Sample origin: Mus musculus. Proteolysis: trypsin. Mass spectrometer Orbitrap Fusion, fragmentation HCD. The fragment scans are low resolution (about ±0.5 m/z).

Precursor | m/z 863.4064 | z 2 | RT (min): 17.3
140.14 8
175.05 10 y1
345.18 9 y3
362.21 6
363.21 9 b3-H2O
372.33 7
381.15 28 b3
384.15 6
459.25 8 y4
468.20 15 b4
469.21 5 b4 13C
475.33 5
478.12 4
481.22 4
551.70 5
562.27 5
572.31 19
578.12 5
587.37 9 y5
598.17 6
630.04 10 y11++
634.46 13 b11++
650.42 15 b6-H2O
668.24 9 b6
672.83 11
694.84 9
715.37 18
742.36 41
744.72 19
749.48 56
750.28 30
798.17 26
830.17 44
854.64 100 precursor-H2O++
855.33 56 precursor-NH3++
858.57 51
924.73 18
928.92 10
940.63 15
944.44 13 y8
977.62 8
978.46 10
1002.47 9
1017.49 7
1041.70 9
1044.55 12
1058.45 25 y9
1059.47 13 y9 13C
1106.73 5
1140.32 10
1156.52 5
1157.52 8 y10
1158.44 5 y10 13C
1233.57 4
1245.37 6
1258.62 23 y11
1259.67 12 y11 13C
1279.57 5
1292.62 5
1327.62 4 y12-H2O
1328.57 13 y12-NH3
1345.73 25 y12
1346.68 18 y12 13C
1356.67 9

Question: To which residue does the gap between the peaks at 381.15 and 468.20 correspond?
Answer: Gap 87.05: serine (S), residue mass 87.03.

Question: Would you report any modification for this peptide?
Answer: Nope.

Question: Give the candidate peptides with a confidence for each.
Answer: NEHSTVNGHYQNGIR (99%)

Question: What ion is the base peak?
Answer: Assignment for m/z 854.64: precursor-H2O++, i.e. the whole peptide after loss of water.

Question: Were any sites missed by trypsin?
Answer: No missed sites.

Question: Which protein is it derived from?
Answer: 2-hydroxyacylsphingosine 1-beta-galactosyltransferase (Ugt8, Q64676), residues 510 to 524.

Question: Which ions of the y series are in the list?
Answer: y1, y3, y4, y5, y8, y9, y10, y11 and y12.